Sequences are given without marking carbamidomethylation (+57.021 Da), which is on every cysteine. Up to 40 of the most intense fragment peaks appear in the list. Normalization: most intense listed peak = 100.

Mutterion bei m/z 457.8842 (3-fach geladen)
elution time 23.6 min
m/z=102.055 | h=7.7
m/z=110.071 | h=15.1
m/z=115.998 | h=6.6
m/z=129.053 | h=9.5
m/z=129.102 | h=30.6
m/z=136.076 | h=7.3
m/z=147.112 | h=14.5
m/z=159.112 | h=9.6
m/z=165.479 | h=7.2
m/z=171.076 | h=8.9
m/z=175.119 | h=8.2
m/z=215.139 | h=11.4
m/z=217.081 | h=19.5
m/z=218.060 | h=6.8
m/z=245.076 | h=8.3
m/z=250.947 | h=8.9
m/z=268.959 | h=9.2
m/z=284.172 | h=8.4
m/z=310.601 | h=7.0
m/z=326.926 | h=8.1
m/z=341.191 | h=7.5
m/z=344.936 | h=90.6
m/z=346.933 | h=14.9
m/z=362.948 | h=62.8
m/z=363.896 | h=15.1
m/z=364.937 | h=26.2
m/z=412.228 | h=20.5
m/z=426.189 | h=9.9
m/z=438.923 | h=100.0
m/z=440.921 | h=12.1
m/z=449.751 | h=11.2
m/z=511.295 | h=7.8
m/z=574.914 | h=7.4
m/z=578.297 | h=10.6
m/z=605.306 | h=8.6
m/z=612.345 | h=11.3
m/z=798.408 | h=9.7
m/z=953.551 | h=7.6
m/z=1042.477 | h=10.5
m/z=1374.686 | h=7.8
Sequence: ITDEDGETVAGHK
Conf.: 99%
Next best: -
Molecular formula: C56H90N16O24
Calculated monoisotopic mass: 1370.6314 Da
Precursor error: -0.4 ppm
Matched intensity: 23%
Observed mass: 1370.631 Da
Stretches of unproven order: I1-T2, E4-D5, G6-E7
Ion assignments:
- 102.055: E immonium
- 110.071: H immonium
- 129.102: y1-H2O
- 147.112: y1
- 215.139: b2
- 284.172: y2
- 341.191: y3
- 412.228: y4
- 511.295: y5
- 612.345: y6
- 798.408: y8
- 1042.477: y10

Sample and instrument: The sample was prepared from Bacillus atrophaeus ATCC 9372. Conditions of this sample: strain: ATCC 9372; material: spores; extract: SDS-PAGE single band, trypsin digest. Protease for the digest: trypsin. Instrument of acquisition: Q Exactive HF.